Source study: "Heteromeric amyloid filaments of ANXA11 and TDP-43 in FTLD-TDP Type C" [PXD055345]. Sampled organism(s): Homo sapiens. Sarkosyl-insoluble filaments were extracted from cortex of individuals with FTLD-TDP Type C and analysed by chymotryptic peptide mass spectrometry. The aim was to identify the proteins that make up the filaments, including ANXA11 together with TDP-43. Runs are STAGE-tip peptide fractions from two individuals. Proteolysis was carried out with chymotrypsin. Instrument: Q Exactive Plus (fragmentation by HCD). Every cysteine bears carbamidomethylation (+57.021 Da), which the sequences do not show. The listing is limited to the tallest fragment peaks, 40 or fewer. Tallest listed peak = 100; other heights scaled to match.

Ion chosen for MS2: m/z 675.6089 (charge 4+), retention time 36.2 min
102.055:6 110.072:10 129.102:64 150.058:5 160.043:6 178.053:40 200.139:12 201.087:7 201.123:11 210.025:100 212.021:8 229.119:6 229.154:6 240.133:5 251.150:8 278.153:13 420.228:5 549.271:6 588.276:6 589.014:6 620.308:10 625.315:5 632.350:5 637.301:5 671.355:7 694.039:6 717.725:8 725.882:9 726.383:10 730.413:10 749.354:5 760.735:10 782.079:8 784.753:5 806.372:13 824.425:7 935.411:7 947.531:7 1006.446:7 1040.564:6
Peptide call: VEKAKQEQRQKIVQAEGEAEAAKM
Confidence in the match: 0.90
Elemental formula: C113H195N35O39S
Error: -0.3 ppm
Bonds covered: 10 of 23
Taxon: Homo sapiens
Observed mass: 2698.406 Da
Termini: one end was not made by the enzyme
Assignments:
806.372,y8
278.153,y2
201.123,a2
760.735,b20^3+
620.308,y6
717.725,b19^3+
671.355,precursor-NH3^4+
935.411,y9
947.531,b16^2+
1006.446,y10
694.039,b18^3+
549.271,y5
229.119,b2
102.055,immonium E
589.014,b15^3+
1040.564,b18^2+
420.228,y4
749.354,y7
150.058,y1